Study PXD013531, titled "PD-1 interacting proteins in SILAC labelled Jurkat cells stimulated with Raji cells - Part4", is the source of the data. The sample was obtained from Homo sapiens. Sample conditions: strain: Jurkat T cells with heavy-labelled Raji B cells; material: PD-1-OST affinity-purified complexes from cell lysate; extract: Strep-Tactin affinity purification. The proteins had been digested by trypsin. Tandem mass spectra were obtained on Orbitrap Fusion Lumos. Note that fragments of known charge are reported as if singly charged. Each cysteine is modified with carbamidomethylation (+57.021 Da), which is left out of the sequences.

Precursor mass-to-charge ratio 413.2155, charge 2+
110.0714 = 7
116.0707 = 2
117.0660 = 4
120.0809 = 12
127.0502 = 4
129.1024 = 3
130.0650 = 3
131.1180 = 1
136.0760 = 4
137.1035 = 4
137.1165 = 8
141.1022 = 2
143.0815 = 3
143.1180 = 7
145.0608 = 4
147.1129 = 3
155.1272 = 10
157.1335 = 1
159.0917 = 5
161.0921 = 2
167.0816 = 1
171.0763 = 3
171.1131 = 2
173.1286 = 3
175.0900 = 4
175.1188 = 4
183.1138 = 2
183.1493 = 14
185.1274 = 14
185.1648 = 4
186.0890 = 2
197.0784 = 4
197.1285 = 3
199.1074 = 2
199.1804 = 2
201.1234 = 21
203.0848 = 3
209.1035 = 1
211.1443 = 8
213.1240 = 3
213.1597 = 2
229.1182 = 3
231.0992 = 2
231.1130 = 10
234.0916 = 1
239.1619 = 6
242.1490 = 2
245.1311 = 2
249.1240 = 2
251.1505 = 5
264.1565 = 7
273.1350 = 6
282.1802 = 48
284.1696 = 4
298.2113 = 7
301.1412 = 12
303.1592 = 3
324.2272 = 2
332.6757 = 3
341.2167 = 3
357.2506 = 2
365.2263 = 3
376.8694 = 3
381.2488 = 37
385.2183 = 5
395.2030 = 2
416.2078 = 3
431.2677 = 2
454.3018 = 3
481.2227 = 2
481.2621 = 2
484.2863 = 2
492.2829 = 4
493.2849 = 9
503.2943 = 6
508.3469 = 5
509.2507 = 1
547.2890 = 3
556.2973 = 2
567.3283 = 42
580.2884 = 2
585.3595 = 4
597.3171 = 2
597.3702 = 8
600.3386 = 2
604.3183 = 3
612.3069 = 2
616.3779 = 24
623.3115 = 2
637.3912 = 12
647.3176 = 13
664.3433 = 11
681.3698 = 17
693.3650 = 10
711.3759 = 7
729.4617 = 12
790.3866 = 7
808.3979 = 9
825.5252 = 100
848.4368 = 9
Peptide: GSNWVPR(+10) (high, 99%)
Modifications: a heavy SILAC label on R7
Elemental formula: C30[13C]6H54N8[15N]4O10
Calculated mass: 824.4169 Da
Mass error: -0.5 ppm
Intensity explained: 27%
Backbone bonds with an ion: 5 of 6
Protein: Eukaryotic translation initiation factor 4 gamma 1 (EIF4G1, Q04637)
Measured neutral mass: 824.416 Da
Residues the ladder does not order: G1-S2
Fragment matches:
mz,ion
117.0660,a2
127.0502,b2-H2O
145.0608,b2
159.0917,W immonium
185.1274,y1
282.1802,y2
284.1696,y4++
332.6757,y5-NH3++
381.2488,y3
567.3283,y4
664.3433,y5-NH3
681.3698,y5